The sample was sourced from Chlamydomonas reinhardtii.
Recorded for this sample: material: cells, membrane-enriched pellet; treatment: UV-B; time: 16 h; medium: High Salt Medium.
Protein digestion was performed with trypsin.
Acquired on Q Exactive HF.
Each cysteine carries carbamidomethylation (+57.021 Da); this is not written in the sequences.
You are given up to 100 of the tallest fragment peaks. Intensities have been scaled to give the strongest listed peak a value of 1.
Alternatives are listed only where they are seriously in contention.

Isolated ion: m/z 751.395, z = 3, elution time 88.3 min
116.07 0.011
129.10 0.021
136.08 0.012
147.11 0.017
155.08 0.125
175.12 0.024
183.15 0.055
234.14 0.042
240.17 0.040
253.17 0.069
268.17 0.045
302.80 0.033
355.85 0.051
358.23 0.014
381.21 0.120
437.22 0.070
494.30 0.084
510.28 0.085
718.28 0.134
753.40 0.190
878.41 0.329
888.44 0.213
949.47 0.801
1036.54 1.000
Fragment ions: 147.11 y1; 234.14 y2; 381.21 y3; 494.30 y4; 753.40 y7; 1036.54 y9; 155.08 b2; 268.17 b3; 129.10 y1-H2O; 240.17 a3
Call: GPIAALQEHLADPWGTTIFSK
Assignment confidence: 0.90
Elemental formula: C104H158N26O30 | Explained intensity: 47% | Bonds covered: 8 of 20 | Protein: Chlorophyll a-b binding protein, chloroplastic (LhcI-5, Q75VY6) | Measured neutral mass: 2251.163 Da | Residues the ladder does not order: G1-P2, A4-D12, P13-W14, G15-T17